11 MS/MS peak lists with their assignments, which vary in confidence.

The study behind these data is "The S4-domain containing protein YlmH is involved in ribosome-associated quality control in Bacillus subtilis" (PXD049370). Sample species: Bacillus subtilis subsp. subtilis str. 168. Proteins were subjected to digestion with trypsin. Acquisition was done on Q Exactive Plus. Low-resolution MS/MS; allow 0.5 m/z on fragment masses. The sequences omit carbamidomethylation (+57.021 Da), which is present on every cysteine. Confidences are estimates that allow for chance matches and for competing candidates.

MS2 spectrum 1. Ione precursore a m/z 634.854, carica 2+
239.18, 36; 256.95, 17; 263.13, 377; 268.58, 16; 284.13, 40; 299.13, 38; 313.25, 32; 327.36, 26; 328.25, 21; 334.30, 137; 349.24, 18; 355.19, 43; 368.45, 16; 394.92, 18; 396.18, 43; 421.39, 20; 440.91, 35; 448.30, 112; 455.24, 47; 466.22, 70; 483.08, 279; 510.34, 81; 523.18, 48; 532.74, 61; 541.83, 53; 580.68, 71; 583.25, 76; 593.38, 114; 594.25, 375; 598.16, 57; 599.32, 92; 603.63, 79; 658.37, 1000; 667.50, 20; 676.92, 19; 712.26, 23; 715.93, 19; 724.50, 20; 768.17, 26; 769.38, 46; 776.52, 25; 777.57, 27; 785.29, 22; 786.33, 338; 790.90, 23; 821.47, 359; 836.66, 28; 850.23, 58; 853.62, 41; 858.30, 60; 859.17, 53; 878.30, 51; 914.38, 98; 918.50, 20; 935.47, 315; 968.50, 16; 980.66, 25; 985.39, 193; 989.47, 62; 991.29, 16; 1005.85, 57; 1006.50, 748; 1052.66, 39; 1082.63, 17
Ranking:
* AVIAQQPINAPF (prob. 99%)
Bond coverage: 7 of 11
From protein: DNA-directed RNA polymerase subunit beta' (rpoC, P37871)
Residues: 604-615
Protein's organism: Bacillus subtilis
Specificity: one end was not made by the enzyme
Residues the ladder does not order: A1-I3, P7-I8, P11-F12
Peaks accounted for:
mz,ion
658.37,y6+
1006.50,b10+
263.13,y2+
594.25,b6-NH3+
821.47,b8+
786.33,y7+
935.47,b9+
483.08,b5+
985.39,y9+
334.30,y3+
593.38,b6-H2O+
448.30,y4+
914.38,y8+
466.22,b5-NH3+
989.47,b10-NH3+
455.24,a5+
769.38,y7-NH3+
355.19,b4+
284.13,b3+
918.50,b9-NH3+

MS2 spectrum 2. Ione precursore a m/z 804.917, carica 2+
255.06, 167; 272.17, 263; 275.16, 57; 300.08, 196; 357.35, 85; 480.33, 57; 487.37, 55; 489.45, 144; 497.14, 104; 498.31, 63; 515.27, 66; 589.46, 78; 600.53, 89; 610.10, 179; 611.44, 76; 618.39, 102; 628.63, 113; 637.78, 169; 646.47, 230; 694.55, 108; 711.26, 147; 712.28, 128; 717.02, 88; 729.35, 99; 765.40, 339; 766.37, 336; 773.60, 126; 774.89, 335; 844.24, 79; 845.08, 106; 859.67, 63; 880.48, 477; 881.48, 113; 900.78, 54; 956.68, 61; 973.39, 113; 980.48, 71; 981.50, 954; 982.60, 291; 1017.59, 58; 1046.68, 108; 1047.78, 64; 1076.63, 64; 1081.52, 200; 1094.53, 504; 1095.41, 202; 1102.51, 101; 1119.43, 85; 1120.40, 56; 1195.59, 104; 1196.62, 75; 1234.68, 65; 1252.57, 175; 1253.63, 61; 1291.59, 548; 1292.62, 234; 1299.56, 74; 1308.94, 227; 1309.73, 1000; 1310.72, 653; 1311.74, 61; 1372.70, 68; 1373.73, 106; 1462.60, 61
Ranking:
* WLGGTLTN[Deamidated]FETIQK (prob. 98%)
Bond coverage: 11 of 13
From protein: Small ribosomal subunit protein uS2 (rpsB, P21464)
Residues: 96-109
Protein's organism: Bacillus subtilis
Residues the ladder does not order: W1-L2, T11-I12
Peaks accounted for:
mz,ion
1309.73,y12+
981.50,y8+
1310.72,y12+ 13C
1094.53,y9+
880.48,y7+
765.40,y6+
982.60,y8+ 13C
272.17,a2+
646.47,y12-H2O++
1095.41,y9+ 13C
300.08,b2+
1252.57,y11+
711.26,b7-H2O+
489.45,y4+
881.48,y7+ 13C
973.39,b9-H2O+
497.14,b5-H2O+
1195.59,y10+
618.39,y5+
1102.51,b10-H2O+
729.35,b7+
357.35,b3+
844.24,b8+
589.46,y10-H2O++
1196.62,y10+ 13C
515.27,b5+
1234.68,y11-H2O+
1076.63,y9-H2O+
1253.63,y11+ 13C
1462.60,b13+
275.16,y2+
487.37,a5+

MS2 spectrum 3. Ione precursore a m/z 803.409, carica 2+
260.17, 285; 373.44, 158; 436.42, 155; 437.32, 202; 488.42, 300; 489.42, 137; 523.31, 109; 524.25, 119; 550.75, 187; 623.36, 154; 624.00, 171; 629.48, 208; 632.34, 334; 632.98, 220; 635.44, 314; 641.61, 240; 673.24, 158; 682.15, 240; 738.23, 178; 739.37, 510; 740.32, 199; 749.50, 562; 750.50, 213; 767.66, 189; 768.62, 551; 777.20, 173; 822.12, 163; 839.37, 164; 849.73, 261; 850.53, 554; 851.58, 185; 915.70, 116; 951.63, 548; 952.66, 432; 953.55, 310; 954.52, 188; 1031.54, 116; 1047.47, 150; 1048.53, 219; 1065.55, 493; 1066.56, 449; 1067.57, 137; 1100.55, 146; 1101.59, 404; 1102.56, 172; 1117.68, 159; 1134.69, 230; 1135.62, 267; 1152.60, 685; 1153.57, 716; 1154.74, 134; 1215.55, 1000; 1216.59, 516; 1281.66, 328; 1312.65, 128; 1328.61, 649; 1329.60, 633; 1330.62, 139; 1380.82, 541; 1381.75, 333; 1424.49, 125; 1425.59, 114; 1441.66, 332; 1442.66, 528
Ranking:
* QPVQ[Deamidated]SNTTNFDILK (prob. 95%)
Bond coverage: 11 of 13
From protein: Cell cycle protein GpsB (gpsB, P0CI74)
Residues: 69-82
Protein's organism: Bacillus subtilis
Residues the ladder does not order: Q1-P2, L13-K14
Peaks accounted for:
mz,ion
1215.55,b11-H2O+
1152.60,y10+
1328.61,b12-H2O+
1329.60,b12-H2O+ 13C
749.50,y6+
850.53,y7+
951.63,y8+
1380.82,y12+
1216.59,b11-H2O+ 13C
739.37,y13++ or b7-NH3+
1065.55,y9+
1381.75,y12+ 13C
1441.66,b13-H2O+
1281.66,y11+
635.44,y5+
488.42,y4+
260.17,y2+
1135.62,y10-NH3+
641.61,y11++
1134.69,y10-H2O+
1048.53,y9-NH3+
750.50,y6+ 13C
437.32,b4-NH3+
851.58,y7+ 13C
839.37,b8-H2O+
373.44,y3+
436.42,b4-H2O+
1100.55,b10-H2O+
524.25,b5-NH3+
523.31,b5-H2O+

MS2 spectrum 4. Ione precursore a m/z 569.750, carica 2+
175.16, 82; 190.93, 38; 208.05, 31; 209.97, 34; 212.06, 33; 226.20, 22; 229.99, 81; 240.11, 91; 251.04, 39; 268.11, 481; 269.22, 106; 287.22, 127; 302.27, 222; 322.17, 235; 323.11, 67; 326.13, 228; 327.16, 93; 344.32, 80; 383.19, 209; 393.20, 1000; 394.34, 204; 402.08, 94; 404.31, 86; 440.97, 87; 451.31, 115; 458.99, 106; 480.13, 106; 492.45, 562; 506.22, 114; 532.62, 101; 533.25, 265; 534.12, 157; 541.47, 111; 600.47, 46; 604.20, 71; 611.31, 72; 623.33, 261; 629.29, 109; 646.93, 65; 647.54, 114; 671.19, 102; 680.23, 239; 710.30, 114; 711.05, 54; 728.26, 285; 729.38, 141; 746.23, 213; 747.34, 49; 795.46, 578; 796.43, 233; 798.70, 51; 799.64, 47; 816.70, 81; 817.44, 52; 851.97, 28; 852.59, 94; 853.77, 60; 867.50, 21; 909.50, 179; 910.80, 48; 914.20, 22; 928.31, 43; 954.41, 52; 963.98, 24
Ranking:
* GGDGGN[Deamidated]GMVAFR (prob. 99%)
Bond coverage: 10 of 11
From protein: GTPase Obg (obg, P20964)
Residues: 12-23
Protein's organism: Bacillus subtilis
Residues the ladder does not order: G2-D3
Peaks accounted for:
mz,ion
393.20,y3+
795.46,y7+
492.45,y4+
728.26,b9-H2O+
623.33,y5+
680.23,y6+
322.17,y2+
796.43,y7+ 13C
326.13,b5-H2O+
746.23,b9+
394.34,y3+ 13C
909.50,y9+
729.38,b9-H2O+ 13C
287.22,b4+
541.47,y11++
629.29,b8-H2O+
458.99,b6+
852.59,y8+
175.16,y1+
229.99,b3+
344.32,b5+
853.77,y8+ 13C
817.44,b10+
747.34,b9+ 13C
212.06,b3-H2O+

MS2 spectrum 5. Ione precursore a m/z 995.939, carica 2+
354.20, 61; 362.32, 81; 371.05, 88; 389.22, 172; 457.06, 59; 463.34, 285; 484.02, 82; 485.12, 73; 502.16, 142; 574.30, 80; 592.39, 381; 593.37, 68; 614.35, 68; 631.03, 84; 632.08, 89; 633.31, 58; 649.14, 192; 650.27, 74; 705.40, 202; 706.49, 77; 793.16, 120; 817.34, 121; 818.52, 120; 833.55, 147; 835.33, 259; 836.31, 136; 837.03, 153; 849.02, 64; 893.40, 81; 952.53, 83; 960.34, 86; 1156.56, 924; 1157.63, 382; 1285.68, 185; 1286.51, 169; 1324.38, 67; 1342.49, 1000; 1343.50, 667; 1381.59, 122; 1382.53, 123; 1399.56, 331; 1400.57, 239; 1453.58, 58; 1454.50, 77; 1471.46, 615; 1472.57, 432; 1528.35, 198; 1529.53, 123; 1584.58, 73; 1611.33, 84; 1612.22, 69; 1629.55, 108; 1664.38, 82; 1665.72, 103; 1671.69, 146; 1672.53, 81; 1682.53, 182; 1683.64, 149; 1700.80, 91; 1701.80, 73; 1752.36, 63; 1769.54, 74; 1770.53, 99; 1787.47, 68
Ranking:
* [Acetyl]-YNSIEGEYCQIETASGK (prob. 80%)
Peaks accounted for:
mz,ion
1342.49,y12+
1156.56,y10+
1343.50,y12+ 13C
1471.46,y13+
1472.57,y13+ 13C
1157.63,y10+ 13C
592.39,y6+
1399.56,b11+
463.34,y5+
835.33,b7+
1400.57,b11+ 13C
705.40,y7+
649.14,b5+
1285.68,y11+
389.22,b3-H2O+
833.55,y8+
1671.69,y15+
502.16,b4-H2O+
836.31,b7+ 13C
1382.53,b11-NH3+
1381.59,b11-H2O+
817.34,b7-H2O+
793.16,y14++
1629.55,b13+
1700.80,b14+
632.08,b5-NH3+
362.32,y4+
893.40,y16++
1672.53,y15+ 13C
574.30,y6-H2O+
1454.50,y13-NH3+
650.27,b5+ 13C
1769.54,b15-H2O+
1584.58,y14+
1701.80,b14+ 13C
593.37,y6+ 13C
1324.38,y12-H2O+
1453.58,y13-H2O+

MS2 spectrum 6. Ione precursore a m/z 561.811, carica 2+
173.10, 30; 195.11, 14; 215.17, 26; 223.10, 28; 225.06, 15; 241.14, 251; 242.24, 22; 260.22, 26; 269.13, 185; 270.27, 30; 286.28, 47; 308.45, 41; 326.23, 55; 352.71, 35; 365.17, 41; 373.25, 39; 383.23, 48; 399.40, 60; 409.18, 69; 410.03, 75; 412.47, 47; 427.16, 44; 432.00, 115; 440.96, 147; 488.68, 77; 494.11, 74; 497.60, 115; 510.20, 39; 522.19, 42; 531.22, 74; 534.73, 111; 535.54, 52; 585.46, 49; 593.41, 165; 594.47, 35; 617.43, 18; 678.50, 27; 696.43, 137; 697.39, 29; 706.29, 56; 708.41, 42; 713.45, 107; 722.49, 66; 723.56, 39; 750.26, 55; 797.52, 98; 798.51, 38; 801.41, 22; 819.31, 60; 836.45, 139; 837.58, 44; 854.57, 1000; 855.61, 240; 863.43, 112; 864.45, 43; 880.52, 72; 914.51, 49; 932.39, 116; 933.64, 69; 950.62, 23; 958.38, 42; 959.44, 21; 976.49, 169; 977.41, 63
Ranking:
* [Delta:H(2)C(2)]-ELGTEGHLIK (prob. 80%)
Peaks accounted for:
mz,ion
854.57,y8+
241.14,a2+
855.61,y8+ 13C
269.13,b2+
976.49,b9+
836.45,y8-H2O+
696.43,y6+
863.43,b8+
797.52,y7+
409.18,b4-H2O+
977.41,b9+ 13C
326.23,b3+
750.26,b7+
837.58,y8-H2O+ 13C
427.16,b4+
864.45,b8+ 13C
373.25,y3+
798.51,y7+ 13C
697.39,y6+ 13C
678.50,y6-H2O+
260.22,y2+
950.62,y9-NH3+

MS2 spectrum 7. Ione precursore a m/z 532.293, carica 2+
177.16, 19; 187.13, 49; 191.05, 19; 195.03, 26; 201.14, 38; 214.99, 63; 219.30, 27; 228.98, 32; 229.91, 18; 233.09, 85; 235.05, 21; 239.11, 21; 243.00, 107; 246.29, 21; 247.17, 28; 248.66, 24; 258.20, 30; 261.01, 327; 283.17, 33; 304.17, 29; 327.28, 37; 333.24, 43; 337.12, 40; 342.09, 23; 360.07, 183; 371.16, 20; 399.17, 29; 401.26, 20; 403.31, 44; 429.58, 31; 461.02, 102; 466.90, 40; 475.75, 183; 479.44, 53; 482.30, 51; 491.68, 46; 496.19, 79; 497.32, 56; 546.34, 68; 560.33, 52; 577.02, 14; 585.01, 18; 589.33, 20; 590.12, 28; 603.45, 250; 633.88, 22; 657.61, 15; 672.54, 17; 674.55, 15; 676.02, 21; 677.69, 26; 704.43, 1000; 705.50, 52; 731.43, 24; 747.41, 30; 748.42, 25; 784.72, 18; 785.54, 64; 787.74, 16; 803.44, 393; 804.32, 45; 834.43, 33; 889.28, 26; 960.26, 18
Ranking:
* [Acetyl]-AFVTGGGVSVK (prob. 75%)
Peaks accounted for:
mz,ion
704.43,y8+
803.44,y9+
261.01,b2+
603.45,y7+
360.07,b3+
475.75,y10++
243.00,b2-H2O+
461.02,b4+
233.09,a2+
546.34,y6+
785.54,y9-H2O+
705.50,y8+ 13C
804.32,y9+ 13C
333.24,y3+
731.43,b8+
342.09,b3-H2O+
246.29,y2+

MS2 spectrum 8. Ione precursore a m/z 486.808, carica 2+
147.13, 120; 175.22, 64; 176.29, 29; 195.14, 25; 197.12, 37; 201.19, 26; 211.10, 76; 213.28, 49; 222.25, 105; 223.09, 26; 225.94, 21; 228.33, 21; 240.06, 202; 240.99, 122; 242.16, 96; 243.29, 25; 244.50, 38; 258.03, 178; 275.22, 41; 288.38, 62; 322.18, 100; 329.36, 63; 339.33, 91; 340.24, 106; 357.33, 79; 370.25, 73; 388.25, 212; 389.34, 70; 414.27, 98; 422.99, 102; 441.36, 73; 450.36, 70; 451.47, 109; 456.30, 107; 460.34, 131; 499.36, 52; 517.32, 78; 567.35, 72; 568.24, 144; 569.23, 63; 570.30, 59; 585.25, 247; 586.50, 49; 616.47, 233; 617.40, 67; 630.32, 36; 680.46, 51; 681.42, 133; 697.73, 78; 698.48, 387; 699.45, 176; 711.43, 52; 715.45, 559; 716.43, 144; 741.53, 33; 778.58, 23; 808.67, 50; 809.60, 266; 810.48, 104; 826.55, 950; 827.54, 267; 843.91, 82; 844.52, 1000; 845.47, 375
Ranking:
* KEVVQ[Deamidated]LKK (prob. 99%)
Bond coverage: 7 of 7
From protein: Small ribosomal subunit protein uS2 (rpsB, P21464)
Residues: 132-139
Protein's organism: Bacillus subtilis
Residues the ladder does not order: none
Peaks accounted for:
mz,ion
844.52,y7+
826.55,b7+
715.45,y6+
698.48,b6+
845.47,y7+ 13C
585.25,b5+
616.47,y5+
388.25,y3+
240.06,b2-H2O+
258.03,b2+
699.45,b6+ 13C
568.24,b5-NH3+
716.43,y6+ 13C
681.42,b6-NH3+
147.13,y1+
456.30,b4+
340.24,b3-NH3+
422.99,y7++
339.33,b3-H2O+
357.33,b3+
517.32,y4+
370.25,y3-H2O+
567.35,b5-H2O+
389.34,y3+ 13C
617.40,y5+ 13C
569.23,b5-NH3+ 13C
329.36,a3+
499.36,y4-H2O+
680.46,b6-H2O+
275.22,y2+

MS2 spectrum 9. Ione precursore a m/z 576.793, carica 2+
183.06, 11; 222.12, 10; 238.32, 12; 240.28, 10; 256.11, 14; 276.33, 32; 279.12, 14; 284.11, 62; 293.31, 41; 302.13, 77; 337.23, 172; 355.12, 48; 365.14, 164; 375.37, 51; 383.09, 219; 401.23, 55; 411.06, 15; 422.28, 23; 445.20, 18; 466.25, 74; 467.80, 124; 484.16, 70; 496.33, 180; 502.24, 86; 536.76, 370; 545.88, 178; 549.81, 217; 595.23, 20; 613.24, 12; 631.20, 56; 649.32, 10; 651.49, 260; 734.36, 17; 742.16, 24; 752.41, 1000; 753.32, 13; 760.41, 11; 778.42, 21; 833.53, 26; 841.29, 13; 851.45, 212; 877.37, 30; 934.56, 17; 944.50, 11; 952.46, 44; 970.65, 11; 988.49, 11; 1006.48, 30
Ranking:
* [Acetyl]-TGTVTFEVEK (prob. 85%)
Bond coverage: 8 of 9
From protein: Large ribosomal subunit protein uL1 (rplA, Q06797)
Residues: 142-151
Protein's organism: Bacillus subtilis
Residues the ladder does not order: T1-G2
Peaks accounted for:
mz,ion
752.41,y6+
651.49,y5+
383.09,b4-H2O+
851.45,y7+
496.33,y9-H2O++
467.80,y8-H2O++
502.24,b5+
302.13,b3+
484.16,b5-H2O+
284.11,b3-H2O+
631.20,b6-H2O+
401.23,b4+
375.37,y3+
952.46,y8+
276.33,y2+
877.37,b8+
1006.48,b9+
833.53,y7-H2O+
778.42,b7+
753.32,y6+ 13C
988.49,b9-H2O+
649.32,b6+

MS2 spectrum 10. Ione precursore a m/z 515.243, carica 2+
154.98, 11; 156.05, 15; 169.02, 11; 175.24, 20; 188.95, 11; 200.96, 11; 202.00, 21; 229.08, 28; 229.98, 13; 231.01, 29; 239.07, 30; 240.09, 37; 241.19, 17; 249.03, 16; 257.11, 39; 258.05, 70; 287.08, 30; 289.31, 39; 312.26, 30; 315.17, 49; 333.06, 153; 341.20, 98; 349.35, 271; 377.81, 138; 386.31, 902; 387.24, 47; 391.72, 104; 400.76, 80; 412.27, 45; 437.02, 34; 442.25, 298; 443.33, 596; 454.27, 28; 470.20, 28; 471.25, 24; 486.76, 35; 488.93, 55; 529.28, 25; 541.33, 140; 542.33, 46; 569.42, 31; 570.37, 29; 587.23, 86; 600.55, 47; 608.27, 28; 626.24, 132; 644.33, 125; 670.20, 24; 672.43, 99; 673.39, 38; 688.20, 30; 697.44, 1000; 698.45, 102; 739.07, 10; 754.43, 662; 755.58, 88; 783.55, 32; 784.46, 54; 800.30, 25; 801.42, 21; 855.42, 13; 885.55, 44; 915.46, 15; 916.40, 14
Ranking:
* GSMGPVDPNR (prob. 99%)
Bond coverage: 8 of 9
From protein: Large ribosomal subunit protein uL3 (rplC, P42920)
Residues: 144-153
Protein's organism: Bacillus subtilis
Specificity: one end was not made by the enzyme
Residues the ladder does not order: P5-V6
Peaks accounted for:
mz,ion
697.44,y6+
386.31,y3+
754.43,y7+
443.33,y8++
349.35,y6++
333.06,b4+
377.81,y7++
626.24,b7-H2O+
644.33,b7+
698.45,y6+ 13C
755.58,y7+ 13C
258.05,b3-H2O+
315.17,b4-H2O+
387.24,y3+ 13C
412.27,b5-H2O+
885.55,y8+
289.31,y2+
486.76,y9++
529.28,b6+
855.42,b9+

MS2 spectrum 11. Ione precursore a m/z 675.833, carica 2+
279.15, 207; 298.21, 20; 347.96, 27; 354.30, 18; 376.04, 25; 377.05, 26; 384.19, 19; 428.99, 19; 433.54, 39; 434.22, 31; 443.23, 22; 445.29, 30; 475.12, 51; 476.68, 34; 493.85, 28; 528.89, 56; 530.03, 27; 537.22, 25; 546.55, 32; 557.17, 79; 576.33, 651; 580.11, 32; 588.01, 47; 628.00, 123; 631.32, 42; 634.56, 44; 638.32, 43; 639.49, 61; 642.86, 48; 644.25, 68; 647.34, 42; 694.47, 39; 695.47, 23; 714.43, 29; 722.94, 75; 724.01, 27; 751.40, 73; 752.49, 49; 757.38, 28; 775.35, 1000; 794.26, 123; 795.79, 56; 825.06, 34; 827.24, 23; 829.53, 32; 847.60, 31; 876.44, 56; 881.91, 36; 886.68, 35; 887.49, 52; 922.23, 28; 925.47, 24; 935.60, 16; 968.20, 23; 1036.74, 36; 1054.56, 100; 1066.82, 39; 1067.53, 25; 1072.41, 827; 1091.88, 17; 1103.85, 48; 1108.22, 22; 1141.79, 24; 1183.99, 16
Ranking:
* EADIQAFTPVPY (prob. 99%)
Bond coverage: 6 of 11
From protein: DNA topoisomerase 3 (topB, P96583)
Residues: 203-214
Protein's organism: Bacillus subtilis
Specificity: one end was not made by the enzyme
Residues the ladder does not order: E1-I4, P9-V10, P11-Y12
Peaks accounted for:
mz,ion
775.35,b7+
1072.41,b10+
576.33,y5+
279.15,y2+
794.26,y7+
628.00,b6+
1054.56,b10-H2O+
557.17,b5+
876.44,b8+
475.12,y4+
757.38,b7-H2O+
922.23,y8+